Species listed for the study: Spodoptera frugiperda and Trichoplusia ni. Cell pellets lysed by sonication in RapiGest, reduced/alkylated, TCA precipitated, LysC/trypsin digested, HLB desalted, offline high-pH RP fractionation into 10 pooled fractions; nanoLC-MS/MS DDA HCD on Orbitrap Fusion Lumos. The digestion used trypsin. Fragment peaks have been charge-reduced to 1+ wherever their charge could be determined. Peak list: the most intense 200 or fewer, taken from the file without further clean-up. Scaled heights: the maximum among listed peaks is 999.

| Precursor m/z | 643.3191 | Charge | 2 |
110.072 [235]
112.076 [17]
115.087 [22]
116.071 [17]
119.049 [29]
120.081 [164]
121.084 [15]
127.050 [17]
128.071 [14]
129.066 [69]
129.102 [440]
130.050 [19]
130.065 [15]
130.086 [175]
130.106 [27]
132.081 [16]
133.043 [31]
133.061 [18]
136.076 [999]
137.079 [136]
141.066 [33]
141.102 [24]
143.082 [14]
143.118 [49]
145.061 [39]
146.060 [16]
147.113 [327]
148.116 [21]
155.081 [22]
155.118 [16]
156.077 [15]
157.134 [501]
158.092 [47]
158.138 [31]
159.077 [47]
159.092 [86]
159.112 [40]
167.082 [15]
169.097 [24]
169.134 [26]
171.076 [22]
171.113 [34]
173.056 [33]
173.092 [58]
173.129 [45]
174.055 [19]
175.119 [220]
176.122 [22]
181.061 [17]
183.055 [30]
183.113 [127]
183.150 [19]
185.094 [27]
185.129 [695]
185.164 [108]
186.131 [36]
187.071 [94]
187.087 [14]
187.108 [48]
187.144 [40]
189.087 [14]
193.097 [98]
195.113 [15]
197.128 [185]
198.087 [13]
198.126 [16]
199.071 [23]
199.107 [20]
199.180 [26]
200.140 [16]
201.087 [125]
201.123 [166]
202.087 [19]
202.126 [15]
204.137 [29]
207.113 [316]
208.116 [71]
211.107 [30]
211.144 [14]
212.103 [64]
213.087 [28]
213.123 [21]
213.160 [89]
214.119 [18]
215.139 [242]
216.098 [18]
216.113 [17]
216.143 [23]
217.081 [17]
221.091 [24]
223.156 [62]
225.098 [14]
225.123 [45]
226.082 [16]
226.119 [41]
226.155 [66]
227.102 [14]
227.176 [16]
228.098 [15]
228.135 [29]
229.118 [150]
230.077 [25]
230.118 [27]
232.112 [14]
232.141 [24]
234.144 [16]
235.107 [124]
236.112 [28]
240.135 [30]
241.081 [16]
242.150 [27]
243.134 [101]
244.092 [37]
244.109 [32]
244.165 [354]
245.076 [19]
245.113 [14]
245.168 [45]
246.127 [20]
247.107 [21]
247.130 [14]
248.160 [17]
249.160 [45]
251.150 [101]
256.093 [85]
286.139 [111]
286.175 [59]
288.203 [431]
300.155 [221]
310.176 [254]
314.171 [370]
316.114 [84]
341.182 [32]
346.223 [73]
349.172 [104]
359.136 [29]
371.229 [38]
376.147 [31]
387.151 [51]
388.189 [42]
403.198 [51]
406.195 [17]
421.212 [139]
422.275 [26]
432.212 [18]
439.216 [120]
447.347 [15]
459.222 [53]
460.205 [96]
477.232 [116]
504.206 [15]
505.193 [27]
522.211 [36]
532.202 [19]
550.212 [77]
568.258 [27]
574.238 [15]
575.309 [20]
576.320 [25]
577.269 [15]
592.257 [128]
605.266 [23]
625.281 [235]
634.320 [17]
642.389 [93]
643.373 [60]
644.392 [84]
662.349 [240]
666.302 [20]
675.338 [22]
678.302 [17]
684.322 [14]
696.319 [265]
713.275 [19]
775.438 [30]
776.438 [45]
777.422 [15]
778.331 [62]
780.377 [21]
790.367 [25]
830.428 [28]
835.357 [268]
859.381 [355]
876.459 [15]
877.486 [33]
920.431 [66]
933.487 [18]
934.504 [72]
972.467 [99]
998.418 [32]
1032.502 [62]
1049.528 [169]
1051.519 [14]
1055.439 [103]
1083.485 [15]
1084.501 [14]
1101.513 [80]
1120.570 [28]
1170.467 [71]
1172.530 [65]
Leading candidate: LAEIYAGEEYK
Match confidence: 0.99
Also possible: none in contention
Modifications: none; Formula: C59H88N12O20; Calculated monoisotopic mass: 1284.6238 Da; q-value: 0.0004; Species: Spodoptera frugiperda
Annotation: 136.076: Imm-Y | 185.129: b(2) | 157.134: a(2) | 129.102: y(1)-H2O | 314.171: b(3) | 859.381: y(7) | 147.113: y(1) | 696.319: y(6) | 310.176: y(2) | 625.281: y(5) | 130.086: y(1)-NH3 | 421.212: y(3)-H2O | 137.079: Imm-Y isotope | 439.216: y(3) | 477.232: AEIY internal | 972.467: y(8) | 316.114: GEE internal | 1101.513: y(9) | 286.175: a(3) | 387.151: AGEE internal | 388.189: EIY-H2O internal | 186.131: b(2) isotope | 158.138: a(2) isotope | 568.258: y(4) | 148.116: y(1) isotope | 678.302: y(6)-H2O | 406.195: EIY internal | 634.320: precursor-H2O++